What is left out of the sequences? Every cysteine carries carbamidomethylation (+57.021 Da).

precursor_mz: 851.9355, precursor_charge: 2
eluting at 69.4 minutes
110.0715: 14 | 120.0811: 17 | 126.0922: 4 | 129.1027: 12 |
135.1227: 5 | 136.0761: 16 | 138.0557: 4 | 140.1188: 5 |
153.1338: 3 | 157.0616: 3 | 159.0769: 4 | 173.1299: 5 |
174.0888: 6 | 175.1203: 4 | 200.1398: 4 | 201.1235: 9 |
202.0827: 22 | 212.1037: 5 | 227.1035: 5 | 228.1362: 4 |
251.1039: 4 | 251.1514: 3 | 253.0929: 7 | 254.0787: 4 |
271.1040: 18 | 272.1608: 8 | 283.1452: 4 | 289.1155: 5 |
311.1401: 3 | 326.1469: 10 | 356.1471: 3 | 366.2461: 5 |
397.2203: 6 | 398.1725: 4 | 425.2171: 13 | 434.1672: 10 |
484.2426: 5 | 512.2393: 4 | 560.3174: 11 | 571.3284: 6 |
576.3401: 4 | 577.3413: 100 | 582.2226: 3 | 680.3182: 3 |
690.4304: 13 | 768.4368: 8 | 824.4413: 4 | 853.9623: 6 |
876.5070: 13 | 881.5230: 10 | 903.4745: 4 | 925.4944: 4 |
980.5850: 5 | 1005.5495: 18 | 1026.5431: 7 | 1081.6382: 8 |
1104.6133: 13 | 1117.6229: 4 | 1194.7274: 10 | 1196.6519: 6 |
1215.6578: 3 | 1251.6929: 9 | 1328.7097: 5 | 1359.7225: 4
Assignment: NSSYFVEWIPNNVK(+6)
Reliability: 90%
PTMs: a heavy SILAC label on K14 | Elemental formula: C73[13C]6H113N19O23 | Bond coverage: 10 of 13 | Precursor neutral mass: 1701.856 Da | Order not fixed by the main ion series: N1-S2, P10-N11, N12-V13
Peak identities:
m/z 577.3413: y5
m/z 202.0827: b2
m/z 271.1040: b3-H2O
m/z 1005.5495: y8
m/z 120.0811: imm. F
m/z 136.0761: imm. Y
m/z 1104.6133: y9
m/z 425.2171: int(PNNV)
m/z 690.4304: y6
m/z 876.5070: y7
m/z 560.3174: y5-NH3
m/z 434.1672: b4-H2O
m/z 326.1469: int(PNN)
m/z 1251.6929: y10
m/z 174.0888: a2
m/z 289.1155: b3
m/z 135.1227: y1-H2O
m/z 366.2461: y3
m/z 212.1037: int(PN)
m/z 398.1725: int(SYF)
m/z 283.1452: int(YF-CO)
m/z 251.1039: int(SY)
m/z 153.1338: y1
m/z 311.1401: int(YF)
m/z 582.2226: b5-NH3

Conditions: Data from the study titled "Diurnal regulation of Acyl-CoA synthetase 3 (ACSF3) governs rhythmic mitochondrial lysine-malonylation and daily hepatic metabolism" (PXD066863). Sample origin: Mus musculus. The study asks how the mitochondrial enzyme ACSF3 drives daily rhythms of protein lysine malonylation and hepatic metabolism. Livers from control shRNA and Acsf3 knockdown mice were collected around the clock, spiked with a common heavy SILAC liver reference, and malonylated peptides were enriched and quantified. Liver extracts in 8 M urea with inhibitors, mixed with heavy SILAC reference, reduced, alkylated, LysC/trypsin digested, HLB desalted; anti-malonyl-lysine immunoaffinity enrichment; nanoLC C18 90-min gradient on Orbitrap Exploris 480. Experimental condition: material: liver; genotype: Acsf3 knockdown (sh-Acsf3); time: 21 hour; extract: anti-malonyl-lysine antibody enrichment; spike-in: heavy SILAC liver reference mix. Proteins were proteolysed with trypsin. Which instrument and fragmentation? Orbitrap Exploris 480 and HCD.